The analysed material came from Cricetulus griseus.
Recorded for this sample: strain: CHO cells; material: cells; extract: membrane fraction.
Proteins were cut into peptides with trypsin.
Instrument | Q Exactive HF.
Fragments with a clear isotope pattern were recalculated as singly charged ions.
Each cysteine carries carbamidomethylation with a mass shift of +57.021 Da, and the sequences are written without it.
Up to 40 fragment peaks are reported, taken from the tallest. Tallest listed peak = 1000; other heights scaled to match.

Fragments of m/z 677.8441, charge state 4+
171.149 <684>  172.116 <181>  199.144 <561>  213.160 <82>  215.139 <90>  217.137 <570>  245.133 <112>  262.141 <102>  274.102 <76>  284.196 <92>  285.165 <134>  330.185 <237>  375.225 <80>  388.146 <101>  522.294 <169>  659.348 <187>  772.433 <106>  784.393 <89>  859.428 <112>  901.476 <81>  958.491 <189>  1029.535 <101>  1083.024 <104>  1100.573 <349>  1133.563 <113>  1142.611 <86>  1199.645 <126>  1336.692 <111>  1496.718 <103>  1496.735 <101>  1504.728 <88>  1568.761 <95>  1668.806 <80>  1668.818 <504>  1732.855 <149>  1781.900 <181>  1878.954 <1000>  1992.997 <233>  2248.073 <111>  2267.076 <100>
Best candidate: VVMITGDNPLTACHVAQELHFIDK
Confidence: 0.99
Elemental formula: C119H190N32O36S2; Monoisotopic mass: 2707.3462 Da; Mass error: +0.4 ppm; Bonds covered: 20 of 23; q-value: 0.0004; Observed mass: 2707.347 Da; Stretches of unproven order: G6-D7, D23-K24
Marked peaks:
- 262.14: y2
- 375.23: y3
- 522.29: y4
- 659.35: y5
- 772.43: y6
- 901.48: y7
- 1029.54: y8
- 1100.57: y9
- 1199.65: y10
- 1336.69: y11
- 1496.74: y12
- 784.39: y13++
- 1668.82: y14
- 1781.90: y15
- 1878.95: y16
- 1993.00: y17
- 1083.02: y19++
- 1133.56: y20++
- 199.14: b2
- 330.19: b3
- 2248.07: y20-H2O
- 171.15: a2
- 215.14: int. IT
- 217.14: int. MI-CO
- 245.13: int. MI
- 274.10: int. TGD
- 388.15: int. TGDN